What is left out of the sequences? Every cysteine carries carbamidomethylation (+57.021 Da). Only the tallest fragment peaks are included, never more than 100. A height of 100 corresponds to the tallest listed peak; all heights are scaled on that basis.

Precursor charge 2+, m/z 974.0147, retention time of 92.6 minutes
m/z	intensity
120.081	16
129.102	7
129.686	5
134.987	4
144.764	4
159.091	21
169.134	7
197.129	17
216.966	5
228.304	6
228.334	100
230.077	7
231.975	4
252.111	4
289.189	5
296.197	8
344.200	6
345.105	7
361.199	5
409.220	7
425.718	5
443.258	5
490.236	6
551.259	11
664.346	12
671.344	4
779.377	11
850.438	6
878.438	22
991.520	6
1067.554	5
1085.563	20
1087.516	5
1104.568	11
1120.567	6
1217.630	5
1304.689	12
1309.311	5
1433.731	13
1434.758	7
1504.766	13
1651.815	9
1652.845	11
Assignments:
120.08 imm. F
159.09 imm. W
169.13 a2
197.13 b2
296.20 b3
344.20 PVF internal
361.20 y2
490.24 y3
1104.57 y9
1304.69 y11
1433.73 y12
1504.77 y13
1651.82 y14
Likeliest peptide: VPVFAESITEGTLIEWR
ID confidence: 99%
Molecular formula: C90H139N21O27 | Mass error: -0.0 ppm | Matched intensity: 31% | Backbone bonds with an ion: 8 of 16 | Protein: Dihydrolipoyllysine-residue succinyltransferase component of 2-oxoglutarate dehydrogenase complex (sucB, A0AAX2J5S3) | Protein positions: 7-23 | Species: Kingella kingae | Precursor neutral mass: 1946.015 Da | Stretches of unproven order: V1-P2, S7-I8, T9-I14, W16-R17

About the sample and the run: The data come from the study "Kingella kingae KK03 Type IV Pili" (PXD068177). The sample derives from Kingella kingae PYKK081. Proteomic identification of proteins in purified type IV pili from wild-type Kingella kingae strain KK03, used to find the minor pilins that make up the pilus. A single pilus preparation was analysed; the rest of the study used genetics, adherence, motility and transformation assays. The peptides result from digestion with trypsin. Instrument for these spectra: Orbitrap Exploris 480.